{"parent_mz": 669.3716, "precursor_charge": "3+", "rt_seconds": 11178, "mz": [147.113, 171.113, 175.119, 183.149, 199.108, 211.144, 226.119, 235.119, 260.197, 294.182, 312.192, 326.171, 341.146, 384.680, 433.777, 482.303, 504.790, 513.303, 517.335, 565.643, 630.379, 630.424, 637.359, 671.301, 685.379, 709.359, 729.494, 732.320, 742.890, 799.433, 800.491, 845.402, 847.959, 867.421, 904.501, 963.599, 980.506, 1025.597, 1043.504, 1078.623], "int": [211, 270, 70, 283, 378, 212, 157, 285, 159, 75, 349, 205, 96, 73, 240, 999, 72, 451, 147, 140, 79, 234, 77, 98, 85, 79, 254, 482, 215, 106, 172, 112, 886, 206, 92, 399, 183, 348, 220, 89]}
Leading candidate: TPLPLDYQDPHVIGSILK [0.99]
Molecular formula: C93H148N22O27
Calculated mass: 2005.0884 Da
Mass error: +2.3 ppm
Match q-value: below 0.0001
Source protein: Rho GTPase-activating protein 92B (RhoGAP92B, Q9VDS5)
Taxon: Drosophila melanogaster
Precursor neutral mass: 2005.093 Da
Residues whose order the peaks leave open: T1-P2, Y7-Q8, G14-I16
Peak identities: 147.113 y1, 260.197 y2, 517.335 y5, 630.424 y6, 729.494 y7, 433.777 y8(2+), 963.599 y9, 482.303 y9(2+), 1078.623 y10, 685.379 y12(2+), 742.890 y13(2+), 799.433 y14(2+), 847.959 y15(2+), 565.643 y15(3+), 904.501 y16(2+), 199.108 b2, 312.192 b3, 637.359 b6, 1043.504 b9, 294.182 b3-H2O, 171.113 a2, 183.149 int. PL-CO, 211.144 int. PL, 235.119 int. PH, 326.171 int. PLD, 341.146 int. QDP, 732.320 int. PLDYQD

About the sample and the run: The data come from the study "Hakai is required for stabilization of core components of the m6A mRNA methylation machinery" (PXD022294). Sample from Drosophila melanogaster. Protein digestion was performed with trypsin. Mass spectrometer: Q Exactive Plus. Fragmentation method: HCD.